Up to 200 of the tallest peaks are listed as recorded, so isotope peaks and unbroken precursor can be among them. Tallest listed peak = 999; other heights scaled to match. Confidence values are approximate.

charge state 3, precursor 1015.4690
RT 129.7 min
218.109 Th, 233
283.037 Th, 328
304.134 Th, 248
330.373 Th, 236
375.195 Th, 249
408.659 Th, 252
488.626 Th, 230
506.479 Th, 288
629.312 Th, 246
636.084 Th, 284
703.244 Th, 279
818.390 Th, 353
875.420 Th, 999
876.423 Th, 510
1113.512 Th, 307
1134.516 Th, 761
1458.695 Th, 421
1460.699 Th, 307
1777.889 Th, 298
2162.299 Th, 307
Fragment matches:
375.195 y3
818.390 y7
875.420 y8
1134.516 y10
1458.695 y14
1113.512 b10
876.423 y8 isotope
Leading candidate: LAQEWLGEDAPNFDPAGVC(+57.02)VGSQEVEAR (uncertain)
Precursor neutral mass: 3043.385 Da

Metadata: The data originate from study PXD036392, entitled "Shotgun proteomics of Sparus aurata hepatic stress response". The biological source of the sample is Sparus aurata. Sample conditions: material: liver; trial: hypoxia; time: 48 h. Proteolysis: trypsin. The data come from Q Exactive.